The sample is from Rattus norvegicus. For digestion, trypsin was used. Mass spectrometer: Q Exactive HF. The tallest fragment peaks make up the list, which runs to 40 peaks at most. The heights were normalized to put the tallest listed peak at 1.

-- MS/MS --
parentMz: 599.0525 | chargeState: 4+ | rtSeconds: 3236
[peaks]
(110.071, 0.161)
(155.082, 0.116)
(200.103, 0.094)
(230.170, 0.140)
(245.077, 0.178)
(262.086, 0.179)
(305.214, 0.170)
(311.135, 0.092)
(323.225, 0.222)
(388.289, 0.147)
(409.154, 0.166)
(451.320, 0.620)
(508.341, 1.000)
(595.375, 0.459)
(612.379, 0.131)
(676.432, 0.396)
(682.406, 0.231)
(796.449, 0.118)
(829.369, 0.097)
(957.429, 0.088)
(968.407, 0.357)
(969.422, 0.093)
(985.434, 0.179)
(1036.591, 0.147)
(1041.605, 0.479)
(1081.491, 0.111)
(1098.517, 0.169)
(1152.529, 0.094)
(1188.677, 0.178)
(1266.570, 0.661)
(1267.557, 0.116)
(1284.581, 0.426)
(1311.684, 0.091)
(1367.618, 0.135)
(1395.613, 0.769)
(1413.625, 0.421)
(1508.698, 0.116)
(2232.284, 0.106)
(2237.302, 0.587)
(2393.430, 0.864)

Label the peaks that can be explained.
y1+: 451.320
y2+: 508.341
y3+: 595.375
y4+: 682.406
y5+: 796.449
b2+: 200.103
b8+: 985.434
b9+: 1098.517
b11+: 1284.581
b12+: 1413.625
b3-NH3+: 311.135
b8-NH3+: 968.407
b9-NH3+: 1081.491
b10-NH3+: 1152.529
b11-H2O+: 1266.570
b11-NH3+: 1267.557
b12-H2O+: 1395.613
b13-H2O+: 1508.698
internal DE: 245.077
whole tag: 305.214

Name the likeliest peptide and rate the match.
QAQQERDELADEIANSSGK(tmtpro) 99%